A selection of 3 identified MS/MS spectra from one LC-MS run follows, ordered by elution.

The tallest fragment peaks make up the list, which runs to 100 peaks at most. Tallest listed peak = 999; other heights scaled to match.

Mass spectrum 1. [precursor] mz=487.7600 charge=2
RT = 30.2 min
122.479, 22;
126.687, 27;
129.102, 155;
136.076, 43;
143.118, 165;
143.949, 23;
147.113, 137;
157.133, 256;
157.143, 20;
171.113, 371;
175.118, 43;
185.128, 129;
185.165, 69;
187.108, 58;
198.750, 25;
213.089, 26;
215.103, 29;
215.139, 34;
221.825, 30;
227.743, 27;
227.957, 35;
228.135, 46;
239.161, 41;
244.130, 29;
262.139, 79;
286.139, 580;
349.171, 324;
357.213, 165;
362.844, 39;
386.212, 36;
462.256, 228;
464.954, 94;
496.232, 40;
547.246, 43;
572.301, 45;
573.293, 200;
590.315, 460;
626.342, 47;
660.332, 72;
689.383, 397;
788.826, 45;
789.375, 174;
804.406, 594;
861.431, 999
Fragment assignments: 129.102 y1-H2O, 143.118 a2, 147.113 y1, 171.113 b2, 187.108 internal DV-CO, 215.103 internal DV, 228.135 internal VQ, 244.130 y2-H2O, 262.139 y2, 286.139 b3, 349.171 y3, 462.256 y4, 572.301 y5-H2O, 573.293 y5-NH3, 590.315 y5, 689.383 y6, 804.406 y7, 861.431 y8
Top candidate: LGDVQISDK (99%)
Bonds covered: 8 of 8 | Species: Homo sapiens | Observed mass: 973.505 Da

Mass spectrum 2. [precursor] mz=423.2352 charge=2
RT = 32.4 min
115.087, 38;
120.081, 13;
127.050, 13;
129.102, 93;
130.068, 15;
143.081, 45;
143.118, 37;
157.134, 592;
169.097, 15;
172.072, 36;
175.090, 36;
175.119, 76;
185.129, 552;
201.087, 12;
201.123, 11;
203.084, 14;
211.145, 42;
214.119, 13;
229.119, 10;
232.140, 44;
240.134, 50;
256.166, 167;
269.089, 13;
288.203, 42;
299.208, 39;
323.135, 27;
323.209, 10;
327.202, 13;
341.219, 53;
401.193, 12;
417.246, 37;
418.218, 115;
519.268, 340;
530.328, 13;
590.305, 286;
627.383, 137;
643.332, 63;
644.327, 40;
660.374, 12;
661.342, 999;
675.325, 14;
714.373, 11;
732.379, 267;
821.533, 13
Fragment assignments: 115.087 internal AA-CO, 143.081 internal AA, 157.134 a2, 175.119 y1, 185.129 b2, 214.119 internal AAA, 232.140 y2, 256.166 b3, 299.208 a4, 327.202 b4, 401.193 y3-NH3, 418.218 y3, 519.268 y4, 590.305 y5, 643.332 y6-H2O, 661.342 y6, 714.373 y7-H2O, 732.379 y7
Top candidate: LAAATWGR (99%)
Bonds covered: 7 of 7 | Species: Homo sapiens | Observed mass: 844.456 Da

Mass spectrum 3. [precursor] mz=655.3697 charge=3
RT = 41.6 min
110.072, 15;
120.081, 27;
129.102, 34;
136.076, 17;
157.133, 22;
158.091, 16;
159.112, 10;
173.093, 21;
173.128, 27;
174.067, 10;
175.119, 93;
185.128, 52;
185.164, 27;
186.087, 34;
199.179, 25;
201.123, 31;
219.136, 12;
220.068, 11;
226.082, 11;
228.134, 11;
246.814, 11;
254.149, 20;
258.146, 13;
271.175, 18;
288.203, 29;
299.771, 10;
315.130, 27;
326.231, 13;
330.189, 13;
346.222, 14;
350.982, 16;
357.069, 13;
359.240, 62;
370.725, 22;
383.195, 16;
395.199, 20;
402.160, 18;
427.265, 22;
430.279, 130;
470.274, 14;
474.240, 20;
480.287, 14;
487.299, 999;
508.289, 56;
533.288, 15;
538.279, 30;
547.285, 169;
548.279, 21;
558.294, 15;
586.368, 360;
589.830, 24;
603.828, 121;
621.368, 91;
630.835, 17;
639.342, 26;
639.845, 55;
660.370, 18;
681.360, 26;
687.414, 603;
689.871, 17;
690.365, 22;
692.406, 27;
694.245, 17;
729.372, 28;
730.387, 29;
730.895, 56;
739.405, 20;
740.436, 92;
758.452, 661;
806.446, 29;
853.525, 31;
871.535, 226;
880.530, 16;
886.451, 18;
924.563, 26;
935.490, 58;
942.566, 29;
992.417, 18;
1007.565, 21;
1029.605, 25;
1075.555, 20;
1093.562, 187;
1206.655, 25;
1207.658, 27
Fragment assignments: 110.072 imm(H), 157.133 internal AI-CO, 158.091 y1-NH3, 173.093 internal AT, 173.128 internal TV-CO, 175.119 y1, 185.128 internal AI, 186.087 internal GQ, 201.123 internal TV, 228.134 internal VGA, 258.146 b2, 271.175 y2-NH3, 288.203 y2, 315.130 internal GQE, 359.240 y3, 370.725 y8-H2O++, 402.160 internal GQES, 427.265 y9-H2O++, 430.279 y4, 470.274 y5-NH3, 487.299 y5, 508.289 b4, 538.279 b10-H2O++, 547.285 b10++, 586.368 y6, 603.828 b11++, 621.368 b5, 630.835 b12-NH3++, 639.342 b12++, 681.360 b13-NH3++, 687.414 y7, 689.871 b13++, 730.895 b14-NH3++, 739.405 b14++, 740.436 y8-H2O, 758.452 y8, 806.446 b7, 853.525 y9-H2O, 871.535 y9, 924.563 y10-H2O, 935.490 b8, 942.566 y10, 1029.605 y11, 1075.555 b10-H2O, 1093.562 b10, 1206.655 b11, 1207.658 b11 iso1
Top candidate: KEHIIGQESAIATVGAAIR (99%)
Bonds covered: 15 of 18 | Species: Homo sapiens | Observed mass: 1963.087 Da

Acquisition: Species of origin: Homo sapiens. Precursors were fragmented using HCD.